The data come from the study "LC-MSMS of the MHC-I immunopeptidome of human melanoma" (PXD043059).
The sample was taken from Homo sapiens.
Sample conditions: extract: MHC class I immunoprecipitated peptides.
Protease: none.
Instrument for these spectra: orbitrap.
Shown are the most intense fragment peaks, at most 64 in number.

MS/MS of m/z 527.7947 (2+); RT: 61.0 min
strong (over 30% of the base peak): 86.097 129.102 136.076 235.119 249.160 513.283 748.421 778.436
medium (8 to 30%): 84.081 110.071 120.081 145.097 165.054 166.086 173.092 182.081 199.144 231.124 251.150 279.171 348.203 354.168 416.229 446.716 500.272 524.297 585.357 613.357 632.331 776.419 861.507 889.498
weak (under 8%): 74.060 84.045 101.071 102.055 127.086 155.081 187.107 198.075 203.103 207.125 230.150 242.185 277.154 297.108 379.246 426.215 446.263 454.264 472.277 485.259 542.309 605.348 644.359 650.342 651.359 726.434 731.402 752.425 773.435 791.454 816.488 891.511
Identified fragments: 84.081 = K-NH3 immonium; 86.097 = L/I immonium; 110.071 = H immonium; 120.081 = F immonium; 136.076 = Y immonium; 166.086 = y1; 207.125 = int HP-CO; 235.119 = int HP; 242.185 = int IK; 249.160 = a2; 251.150 = int HL; 277.154 = b2; 279.171 = y2; 348.203 = int PHL; 379.246 = int IKH; 416.229 = y3; 446.263 = y7 2+; 485.259 = int HPHL; 500.272 = int KHPH; 513.283 = y4; 524.297 = b4-H2O; 542.309 = b4; 650.342 = y5; 748.421 = a6; 776.419 = b6; 778.436 = y6; 861.507 = a7; 889.498 = b7; 891.511 = y7
Rank 1: YIKHPHLF
Estimated confidence: confident, 99%
PTMs: none | Calculated monoisotopic mass: 1053.5760 Da | Intensity explained: 67% | Bond coverage: 7 of 7 | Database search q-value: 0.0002 | Protein: Deoxynucleotidyltransferase terminal-interacting protein 1 (DNTTIP1, Q9H147) | Organism: Homo sapiens | Stretches of unproven order: none